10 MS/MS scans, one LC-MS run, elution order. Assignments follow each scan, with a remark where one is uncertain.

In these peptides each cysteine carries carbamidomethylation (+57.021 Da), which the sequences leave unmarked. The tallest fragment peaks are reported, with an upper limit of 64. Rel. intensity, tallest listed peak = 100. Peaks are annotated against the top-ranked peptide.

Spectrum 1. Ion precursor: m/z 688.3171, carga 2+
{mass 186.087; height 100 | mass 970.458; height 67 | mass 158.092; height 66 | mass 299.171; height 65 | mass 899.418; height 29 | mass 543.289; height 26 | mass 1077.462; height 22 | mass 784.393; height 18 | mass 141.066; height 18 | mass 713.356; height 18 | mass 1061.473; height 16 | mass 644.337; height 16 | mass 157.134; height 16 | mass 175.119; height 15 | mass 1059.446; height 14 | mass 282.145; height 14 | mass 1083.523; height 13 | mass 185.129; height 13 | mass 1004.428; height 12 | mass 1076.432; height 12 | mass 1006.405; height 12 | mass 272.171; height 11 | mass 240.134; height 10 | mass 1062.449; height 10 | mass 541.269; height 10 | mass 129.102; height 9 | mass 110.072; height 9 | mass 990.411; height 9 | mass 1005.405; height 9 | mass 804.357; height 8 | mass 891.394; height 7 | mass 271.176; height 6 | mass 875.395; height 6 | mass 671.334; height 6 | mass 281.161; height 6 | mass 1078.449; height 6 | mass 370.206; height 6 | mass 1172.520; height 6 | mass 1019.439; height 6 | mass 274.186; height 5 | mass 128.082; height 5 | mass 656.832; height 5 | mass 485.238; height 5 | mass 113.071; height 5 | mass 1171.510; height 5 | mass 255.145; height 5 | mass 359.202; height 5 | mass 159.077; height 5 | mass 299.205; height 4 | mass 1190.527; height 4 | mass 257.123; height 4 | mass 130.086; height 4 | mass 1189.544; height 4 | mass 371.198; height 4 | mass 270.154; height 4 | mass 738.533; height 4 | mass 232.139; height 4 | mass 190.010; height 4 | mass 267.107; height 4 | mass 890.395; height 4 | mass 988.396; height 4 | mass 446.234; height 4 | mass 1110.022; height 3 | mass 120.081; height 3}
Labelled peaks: no ion series assigned
Peptide candidates: unidentified

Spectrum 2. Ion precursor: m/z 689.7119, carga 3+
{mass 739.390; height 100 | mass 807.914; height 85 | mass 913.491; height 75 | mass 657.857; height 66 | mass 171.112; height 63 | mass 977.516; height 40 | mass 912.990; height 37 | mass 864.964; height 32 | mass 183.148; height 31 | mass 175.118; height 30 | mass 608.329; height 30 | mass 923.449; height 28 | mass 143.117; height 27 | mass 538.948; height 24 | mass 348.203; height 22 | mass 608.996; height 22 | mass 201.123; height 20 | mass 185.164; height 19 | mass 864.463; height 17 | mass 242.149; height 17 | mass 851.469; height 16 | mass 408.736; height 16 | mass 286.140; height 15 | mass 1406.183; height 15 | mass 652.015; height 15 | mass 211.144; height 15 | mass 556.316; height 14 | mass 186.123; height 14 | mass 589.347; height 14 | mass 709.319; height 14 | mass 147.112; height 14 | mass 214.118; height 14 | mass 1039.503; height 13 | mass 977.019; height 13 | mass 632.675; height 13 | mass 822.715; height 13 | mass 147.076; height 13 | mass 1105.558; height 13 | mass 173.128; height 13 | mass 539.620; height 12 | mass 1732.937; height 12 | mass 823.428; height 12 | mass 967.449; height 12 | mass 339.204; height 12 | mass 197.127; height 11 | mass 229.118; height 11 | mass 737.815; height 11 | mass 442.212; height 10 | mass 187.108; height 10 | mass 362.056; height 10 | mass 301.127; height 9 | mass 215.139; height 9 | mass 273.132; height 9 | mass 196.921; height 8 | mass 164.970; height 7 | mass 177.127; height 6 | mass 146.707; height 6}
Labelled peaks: y1 +R at 175.118 | y7^2+ at 408.736 | y12^2+ at 608.329 | y13^2+ +V at 657.857 | y14^2+ +Y at 739.390 | y15^2+ +H at 807.914 | y16^2+ +I at 864.463 | y17^2+ +P at 912.990 | y17^3+ at 608.996 | y18^3+ +A at 632.675 | y19^2+ +G at 977.019 | b2 +IG at 171.112 | b3 +A at 242.149 | b4 +P at 339.204 | b6 +IH at 589.347 | b8 +YV at 851.469 | y8-18 at 913.491 | a2 at 143.117 | int. PI-28 at 183.148 | int. PI at 211.144 | int. GVG at 214.118 | int. HY-28 at 273.132 | int. HY at 301.127 | int. PIH at 348.203 | y16^2+ isotope at 864.964 | y19^2+ isotope at 977.516
Peptide candidates:
#1 IGAPIHYVGVGADREALATR via the M+1 peak (0.99)

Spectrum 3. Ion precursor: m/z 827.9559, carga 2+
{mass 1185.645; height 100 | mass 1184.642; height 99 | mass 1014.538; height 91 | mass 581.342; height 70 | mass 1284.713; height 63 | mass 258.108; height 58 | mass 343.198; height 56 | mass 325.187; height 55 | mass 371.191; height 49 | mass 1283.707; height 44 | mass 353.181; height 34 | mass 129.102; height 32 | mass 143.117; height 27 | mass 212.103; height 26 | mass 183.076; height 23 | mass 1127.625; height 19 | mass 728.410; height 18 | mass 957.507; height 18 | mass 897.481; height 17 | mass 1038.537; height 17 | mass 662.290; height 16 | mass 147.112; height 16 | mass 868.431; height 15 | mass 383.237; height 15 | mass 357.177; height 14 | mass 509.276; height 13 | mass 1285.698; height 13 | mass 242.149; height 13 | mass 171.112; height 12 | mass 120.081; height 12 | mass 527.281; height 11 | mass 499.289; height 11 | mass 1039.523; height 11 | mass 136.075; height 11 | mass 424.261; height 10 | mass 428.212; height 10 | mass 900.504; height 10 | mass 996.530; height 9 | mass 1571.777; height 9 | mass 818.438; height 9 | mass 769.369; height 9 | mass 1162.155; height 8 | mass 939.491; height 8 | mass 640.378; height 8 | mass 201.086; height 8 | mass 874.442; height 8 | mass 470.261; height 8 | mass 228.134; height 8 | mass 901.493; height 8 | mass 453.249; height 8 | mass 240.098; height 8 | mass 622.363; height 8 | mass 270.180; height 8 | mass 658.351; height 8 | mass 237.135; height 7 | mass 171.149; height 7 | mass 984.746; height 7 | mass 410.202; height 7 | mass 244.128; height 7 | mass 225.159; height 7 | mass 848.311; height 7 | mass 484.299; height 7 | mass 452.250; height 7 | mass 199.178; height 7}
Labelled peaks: y1 +K at 147.112 | y3 +HV at 383.237 | y5 +PT at 581.342 | y6 +F at 728.410 | y8 +AT at 900.504 | y9 +G at 957.507 | y10 +G at 1014.538 | y11 +L at 1127.625 | y12 +G at 1184.642 | y13 +V at 1283.707 | b2 +EA at 201.086 | b3 +G at 258.108 | b4 +I at 371.191 | b5 +V at 470.261 | b6 +G at 527.281 | b7 +L at 640.378 | y1-18 at 129.102 | y9-18 at 939.491 | y10-18 at 996.530 | b2-18 at 183.076 | b3-18 at 240.098 | b4-18 at 353.181 | b5-18 at 452.250 | b6-18 at 509.276 | b7-18 at 622.363 | a4 at 343.198 | a6 at 499.289 | precursor-18^2+ at 818.438 | int. GI-28 at 143.117 | int. GI at 171.112 | int. GLG at 228.134 | int. HV at 237.135 | int. AGI at 242.149 | int. GIV at 270.180 | immonium F at 120.081 | y12 isotope at 1185.645 | y13 isotope at 1284.713
Peptide candidates:
#1 EAGIVGLGGATFPTHVK via the M+1 peak (0.99)

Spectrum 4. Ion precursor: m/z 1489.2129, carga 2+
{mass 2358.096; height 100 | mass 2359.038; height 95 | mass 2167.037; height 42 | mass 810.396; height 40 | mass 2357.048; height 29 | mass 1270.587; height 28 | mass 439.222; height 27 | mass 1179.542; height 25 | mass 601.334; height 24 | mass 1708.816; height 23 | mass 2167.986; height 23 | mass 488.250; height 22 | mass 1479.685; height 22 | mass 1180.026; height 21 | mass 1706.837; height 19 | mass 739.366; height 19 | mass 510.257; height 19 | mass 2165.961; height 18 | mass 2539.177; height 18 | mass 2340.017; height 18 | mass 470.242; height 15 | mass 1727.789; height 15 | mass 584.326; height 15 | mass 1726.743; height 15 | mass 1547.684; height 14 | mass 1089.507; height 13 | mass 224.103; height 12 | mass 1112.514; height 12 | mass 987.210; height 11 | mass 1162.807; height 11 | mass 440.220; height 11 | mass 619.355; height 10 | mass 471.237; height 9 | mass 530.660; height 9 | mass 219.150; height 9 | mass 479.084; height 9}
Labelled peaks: y3 +YEK at 439.222 | y4 +A at 510.257 | y7 +GTA at 739.366 | y8 +A at 810.396 | y16 at 1726.743 | y22 at 2357.048 | b6 at 619.355 | b16 at 1706.837 | y22-17 at 2340.017 | b5-18 at 488.250 | b6-18 at 601.334 | a2 at 219.150 | precursor-17^2+ at 1479.685
Peptide candidates:
#1 FVGTTIPVSAFEGREDGTWDAGTAAYEK via the M+2 peak (0.90)

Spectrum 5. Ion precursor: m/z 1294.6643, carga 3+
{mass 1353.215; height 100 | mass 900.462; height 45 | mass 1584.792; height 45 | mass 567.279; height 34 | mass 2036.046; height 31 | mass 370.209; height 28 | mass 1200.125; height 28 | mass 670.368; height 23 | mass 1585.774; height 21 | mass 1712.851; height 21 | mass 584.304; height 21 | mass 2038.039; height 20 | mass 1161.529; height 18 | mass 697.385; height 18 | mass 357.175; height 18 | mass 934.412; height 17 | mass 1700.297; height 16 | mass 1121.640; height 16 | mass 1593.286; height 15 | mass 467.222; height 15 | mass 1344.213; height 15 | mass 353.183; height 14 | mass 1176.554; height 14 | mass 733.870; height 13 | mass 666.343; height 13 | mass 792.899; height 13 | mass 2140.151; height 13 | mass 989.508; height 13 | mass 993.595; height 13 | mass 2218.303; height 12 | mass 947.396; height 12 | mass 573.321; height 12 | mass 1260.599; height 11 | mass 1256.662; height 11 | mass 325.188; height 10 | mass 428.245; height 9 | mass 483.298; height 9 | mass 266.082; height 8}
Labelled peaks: y5 at 567.279 | y6 +V at 666.343 | y8 +PH at 900.462 | y10 +CT at 1161.529 | y11 +V at 1260.599 | y14 +PNL at 1584.792 | y14^2+ at 792.899 | y16 +GA at 1712.851 | y19 +PLL at 2036.046 | y26^2+ at 1353.215 | b4 at 370.209 | b5 +I at 483.298 | b7 +DV at 697.385 | b9 +YE at 989.508 | y26-18^2+ at 1344.213 | b4-17 at 353.183 | b20-17 at 2038.039 | int. PNL at 325.188 | int. AGID at 357.175
Peptide candidates:
#1 IQAGIDVYEADPPLPAGHPLLGAPNLVCTPHVGFDTK via the M+2 peak (0.90)

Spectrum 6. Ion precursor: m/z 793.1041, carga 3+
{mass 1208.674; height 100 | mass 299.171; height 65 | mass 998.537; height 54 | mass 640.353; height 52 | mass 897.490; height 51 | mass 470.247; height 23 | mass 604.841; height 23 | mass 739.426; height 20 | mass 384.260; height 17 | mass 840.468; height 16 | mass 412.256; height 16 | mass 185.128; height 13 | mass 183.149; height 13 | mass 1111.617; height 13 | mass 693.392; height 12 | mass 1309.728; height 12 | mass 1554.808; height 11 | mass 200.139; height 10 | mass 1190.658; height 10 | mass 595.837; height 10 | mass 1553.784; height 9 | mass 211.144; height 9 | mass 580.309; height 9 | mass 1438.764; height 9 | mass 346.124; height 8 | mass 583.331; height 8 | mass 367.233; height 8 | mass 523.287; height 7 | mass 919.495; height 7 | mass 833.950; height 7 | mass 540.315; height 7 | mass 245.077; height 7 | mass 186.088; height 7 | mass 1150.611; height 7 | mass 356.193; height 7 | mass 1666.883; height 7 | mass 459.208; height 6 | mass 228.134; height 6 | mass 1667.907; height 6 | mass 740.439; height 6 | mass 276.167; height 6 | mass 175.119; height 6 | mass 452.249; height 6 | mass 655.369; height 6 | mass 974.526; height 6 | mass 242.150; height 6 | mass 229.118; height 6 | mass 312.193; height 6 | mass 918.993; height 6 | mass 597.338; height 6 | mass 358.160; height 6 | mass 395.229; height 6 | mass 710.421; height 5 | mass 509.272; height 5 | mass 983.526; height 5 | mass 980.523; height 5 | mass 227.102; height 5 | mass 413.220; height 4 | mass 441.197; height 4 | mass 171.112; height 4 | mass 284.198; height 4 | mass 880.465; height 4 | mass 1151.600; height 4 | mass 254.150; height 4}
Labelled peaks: y1 +R at 175.119 | y2 +T at 276.167 | y4 +GH at 470.247 | y5 +I at 583.331 | y6 +G at 640.353 | y7 +V at 739.426 | y8 +T at 840.468 | y9 +G at 897.490 | y10 +T at 998.537 | y11 +L at 1111.617 | y12 +P at 1208.674 | y12^2+ at 604.841 | y13 +T at 1309.728 | y13^2+ at 655.369 | y14 +E at 1438.764 | y15 +D at 1553.784 | y16 +L at 1666.883 | y16^2+ at 833.950 | y18^2+ +GI at 918.993 | b2 +LA at 185.128 | b3 +N at 299.171 | b4 +L at 412.256 | b5 +Q at 540.315 | b6 +G at 597.338 | b7 +I at 710.421 | y9-17 at 880.465 | y10-18 at 980.523 | y12-18 at 1190.658 | y12-18^2+ at 595.837 | b4-17 at 395.229 | b5-17 at 523.287 | b6-17 at 580.309 | b7-17 at 693.392 | b11-18 at 1150.611 | b11-17 at 1151.600 | a4 at 384.260 | int. GI at 171.112 | int. PL-28 at 183.149 | int. AN at 186.088 | int. NL-28 at 200.139 | int. PL at 211.144 | int. NL at 228.134 | int. LD at 229.118 | int. LQ at 242.150 | int. DE at 245.077 | int. GIL at 284.198 | int. TPL at 312.193 | int. DET at 346.124 | int. NLQ at 356.193 | int. LDE at 358.160 | int. LDET at 459.208 | y18^2+ isotope at 919.495
Peptide candidates:
#1 LANLQGILDETPLTGTVGIGHTR via the M+1 peak (0.99)

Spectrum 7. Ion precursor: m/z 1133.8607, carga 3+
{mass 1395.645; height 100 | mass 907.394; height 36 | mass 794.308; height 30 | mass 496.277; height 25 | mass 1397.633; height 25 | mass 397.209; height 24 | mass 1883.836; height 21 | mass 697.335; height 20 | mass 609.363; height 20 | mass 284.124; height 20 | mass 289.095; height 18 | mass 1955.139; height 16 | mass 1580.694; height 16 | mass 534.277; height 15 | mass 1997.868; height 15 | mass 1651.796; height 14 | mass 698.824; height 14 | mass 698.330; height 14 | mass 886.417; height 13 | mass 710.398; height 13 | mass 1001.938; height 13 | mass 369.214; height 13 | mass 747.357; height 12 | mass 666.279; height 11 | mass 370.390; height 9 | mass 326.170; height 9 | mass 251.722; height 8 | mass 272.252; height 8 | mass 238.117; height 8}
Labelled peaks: y4 at 534.277 | y5 +Y at 697.335 | y11 at 1395.645 | y11^2+ at 698.330 | y14 +GGA at 1580.694 | y17 +TSN[+0.9840] at 1883.836 | b7 at 794.308 | b8 +I at 907.394 | int. PAD at 284.124 | int. CQ at 289.095 | int. PLD at 326.170 | int. DAIP at 397.209 | int. PADIV at 496.277 | int. PADIVI at 609.363
Peptide candidates:
#1 GYCQVDAIPADIVITSN[+0.9840]GGAPLDQNMYQCVK via the M+1 peak (0.60)

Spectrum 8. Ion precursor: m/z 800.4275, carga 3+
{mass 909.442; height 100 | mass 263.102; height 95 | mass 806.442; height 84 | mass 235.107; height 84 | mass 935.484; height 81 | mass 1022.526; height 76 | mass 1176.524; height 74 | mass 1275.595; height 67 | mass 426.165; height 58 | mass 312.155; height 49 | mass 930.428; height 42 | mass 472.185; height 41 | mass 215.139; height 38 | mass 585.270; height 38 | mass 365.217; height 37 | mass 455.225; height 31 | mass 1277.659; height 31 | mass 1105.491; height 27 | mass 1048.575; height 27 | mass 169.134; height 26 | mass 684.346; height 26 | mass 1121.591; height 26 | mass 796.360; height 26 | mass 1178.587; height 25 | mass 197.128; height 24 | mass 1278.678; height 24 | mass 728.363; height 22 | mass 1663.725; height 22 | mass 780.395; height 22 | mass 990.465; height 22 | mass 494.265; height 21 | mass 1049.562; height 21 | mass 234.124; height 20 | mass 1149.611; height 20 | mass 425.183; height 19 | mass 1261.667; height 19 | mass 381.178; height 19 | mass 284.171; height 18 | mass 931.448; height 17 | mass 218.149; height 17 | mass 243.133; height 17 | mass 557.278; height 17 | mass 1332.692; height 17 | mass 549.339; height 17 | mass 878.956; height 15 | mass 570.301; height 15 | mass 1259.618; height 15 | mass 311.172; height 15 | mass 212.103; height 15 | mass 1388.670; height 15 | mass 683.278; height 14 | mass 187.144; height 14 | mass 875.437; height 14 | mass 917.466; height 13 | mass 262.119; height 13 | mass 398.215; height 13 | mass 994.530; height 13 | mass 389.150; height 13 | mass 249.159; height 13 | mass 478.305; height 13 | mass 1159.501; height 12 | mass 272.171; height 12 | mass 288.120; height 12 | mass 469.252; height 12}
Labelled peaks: y2 +AK at 218.149 | y3 +F at 365.217 | y4 +L at 478.305 | y5 +A at 549.339 | y8 +GAE at 806.442 | y9 +E at 935.484 | y10 +L at 1048.575 | y11 +T at 1149.611 | y13 +GA at 1277.659 | b7 at 780.395 | b8 +E at 909.442 | b8^2+ at 455.225 | b9 +I at 1022.526 | b10 +V at 1121.591 | y9-18 at 917.466 | b13-18 at 1332.692 | a9 at 994.530
Peptide candidates:
#1 IISHSQNEIVGATLEGAEALFAK via the M+1 peak (0.99)

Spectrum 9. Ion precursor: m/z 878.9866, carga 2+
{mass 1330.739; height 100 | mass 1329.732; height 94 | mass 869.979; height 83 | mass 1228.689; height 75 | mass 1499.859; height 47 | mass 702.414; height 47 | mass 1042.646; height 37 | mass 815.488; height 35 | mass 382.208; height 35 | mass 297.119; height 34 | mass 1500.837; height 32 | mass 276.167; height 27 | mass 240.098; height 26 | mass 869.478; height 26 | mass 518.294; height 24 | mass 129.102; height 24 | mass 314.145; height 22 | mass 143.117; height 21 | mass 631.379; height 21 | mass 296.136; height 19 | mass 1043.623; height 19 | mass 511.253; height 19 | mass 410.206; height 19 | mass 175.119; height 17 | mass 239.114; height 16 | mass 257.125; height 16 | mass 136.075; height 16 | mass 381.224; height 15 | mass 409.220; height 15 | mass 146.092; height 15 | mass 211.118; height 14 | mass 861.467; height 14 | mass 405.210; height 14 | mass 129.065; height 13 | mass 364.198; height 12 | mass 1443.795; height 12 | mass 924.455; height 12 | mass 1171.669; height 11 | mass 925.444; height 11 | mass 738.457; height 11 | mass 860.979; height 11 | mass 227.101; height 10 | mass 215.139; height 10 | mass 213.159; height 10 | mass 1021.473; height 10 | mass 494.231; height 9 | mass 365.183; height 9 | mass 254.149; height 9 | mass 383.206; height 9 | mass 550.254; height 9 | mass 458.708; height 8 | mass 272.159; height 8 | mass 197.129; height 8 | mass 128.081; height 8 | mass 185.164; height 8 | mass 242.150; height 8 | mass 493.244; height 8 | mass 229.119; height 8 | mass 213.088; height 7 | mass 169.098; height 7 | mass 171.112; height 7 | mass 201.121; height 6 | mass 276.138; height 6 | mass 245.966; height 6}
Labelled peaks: y1 +R at 175.119 | y2 +T at 276.167 | y3 +E at 405.210 | y4 +L at 518.294 | y5 +L at 631.379 | y6 +A at 702.414 | y10 at 1171.669 | y11 +G at 1228.689 | y12 +T at 1329.732 | b2 +QQ at 257.125 | b3 +G at 314.145 | b2-18 at 239.114 | b2-17 at 240.098 | b3-18 at 296.136 | b3-17 at 297.119 | b4-18 at 409.220 | b4-17 at 410.206 | b5-17 at 511.253 | precursor-18^2+ at 869.478 | precursor-17^2+ at 869.979 | int. GI-28 at 143.117 | int. GI at 171.112 | int. IT-18 at 197.129 | int. IT at 215.139 | int. GIT-18 at 254.149 | int. GIT at 272.159 | y12 isotope at 1330.739
Peptide candidates:
#1 QQGITGENLLALLETR via the M+1 peak (0.99)

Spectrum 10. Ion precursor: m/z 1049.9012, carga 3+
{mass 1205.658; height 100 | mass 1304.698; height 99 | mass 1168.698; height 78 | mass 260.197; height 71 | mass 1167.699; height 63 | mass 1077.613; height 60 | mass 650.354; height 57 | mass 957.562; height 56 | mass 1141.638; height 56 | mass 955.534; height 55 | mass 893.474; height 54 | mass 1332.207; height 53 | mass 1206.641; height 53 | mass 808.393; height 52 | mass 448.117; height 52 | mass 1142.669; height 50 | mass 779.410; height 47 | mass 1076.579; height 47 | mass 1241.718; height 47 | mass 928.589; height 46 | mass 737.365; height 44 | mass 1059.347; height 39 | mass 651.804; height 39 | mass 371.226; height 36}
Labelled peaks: y2 +LK at 260.197 | y5 +KM[+15.9949]D at 650.354 | y6 +E at 779.410 | y10 at 1205.658 | y11 +V at 1304.698 | b4 at 371.226 | b9 at 955.534 | b11 +LV at 1167.699 | int. GDCD at 448.117 | b11 isotope at 1168.698
Peptide candidates:
#1 IVTGLVEKDLVGDCDLIVEAILEKM[+15.9949]DLK via the M+3 peak (0.90)

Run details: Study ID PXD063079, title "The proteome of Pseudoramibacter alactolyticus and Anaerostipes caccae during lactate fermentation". The study's record names Anaerostipes caccae and Pseudoramibacter alactolyticus. Mid-exponential cell pellets lysed by bead beating in deoxycholate/B-PER, TCA precipitation, reduction/alkylation, trypsin digestion, C18 tip cleanup; label-free nanoLC-MS/MS on Q Exactive, C18, positive mode, Top10 DDA. Sample conditions: material: cells; time: mid-exponential phase. Digest: trypsin. Peptides were fragmented with HCD and the spectra were recorded on Q Exactive.